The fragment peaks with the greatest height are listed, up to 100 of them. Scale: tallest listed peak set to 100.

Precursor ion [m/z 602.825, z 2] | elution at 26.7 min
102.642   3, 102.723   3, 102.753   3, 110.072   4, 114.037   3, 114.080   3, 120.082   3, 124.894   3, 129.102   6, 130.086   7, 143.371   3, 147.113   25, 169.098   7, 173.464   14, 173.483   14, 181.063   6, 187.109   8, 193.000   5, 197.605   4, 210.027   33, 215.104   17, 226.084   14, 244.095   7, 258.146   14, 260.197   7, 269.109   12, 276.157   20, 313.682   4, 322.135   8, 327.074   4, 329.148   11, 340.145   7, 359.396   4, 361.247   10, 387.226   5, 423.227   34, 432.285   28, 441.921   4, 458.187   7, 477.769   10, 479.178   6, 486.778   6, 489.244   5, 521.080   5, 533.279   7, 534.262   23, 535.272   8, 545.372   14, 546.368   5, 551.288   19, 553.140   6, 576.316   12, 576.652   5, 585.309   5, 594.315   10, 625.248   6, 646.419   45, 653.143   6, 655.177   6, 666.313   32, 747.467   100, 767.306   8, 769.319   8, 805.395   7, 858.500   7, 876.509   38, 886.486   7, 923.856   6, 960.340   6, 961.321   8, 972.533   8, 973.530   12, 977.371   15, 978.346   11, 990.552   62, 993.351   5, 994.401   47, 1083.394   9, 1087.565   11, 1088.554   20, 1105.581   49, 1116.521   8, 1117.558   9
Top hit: VDNETTIATIK, probability 0.99
Monoisotopic mass: 1203.6347 Da; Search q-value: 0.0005; From protein: Threonine synthase (SJAG_00432, B6JVL7); Residues: 399-409; Residues whose order the peaks leave open: none
Interpreted peaks: 147.113 y1; 260.197 y2; 361.247 y3; 432.285 y4; 545.372 y5; 646.419 y6; 747.467 y7; 876.509 y8; 990.552 y9; 1105.581 y10; 215.104 b2; 329.148 b3; 458.187 b4; 129.102 y1-H2O; 130.086 y1-NH3; 858.500 y8-H2O; 972.533 y9-H2O; 973.530 y9-NH3; 486.778 y9-H2O 2+; 1087.565 y10-H2O; 1088.554 y10-NH3; 187.109 a2; 594.315 precursor-NH3 2+; 226.084 int NE-H2O; 244.095 int NE; 387.226 int TTIA

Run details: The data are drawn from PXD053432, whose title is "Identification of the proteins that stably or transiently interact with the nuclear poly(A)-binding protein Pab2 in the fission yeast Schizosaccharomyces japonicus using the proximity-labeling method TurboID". Origin (species): Schizosaccharomyces japonicus. Cells lysed in RIPA buffer; biotinylated proteins captured on streptavidin beads, trypsin-digested, desalted on SOLAµ plates; label-free nanoLC-MS/MS (Easy-nLC 1200, 60-min C18 gradient) on Orbitrap Fusion; MaxQuant search. Conditions of this sample: material: vegetative cells; genotype: parental strain (untagged); treatment: no bait (parental control); extract: streptavidin enrichment of biotinylated proteins. The proteins underwent trypsin digestion. Note that the data were acquired on Orbitrap Fusion with HCD fragmentation.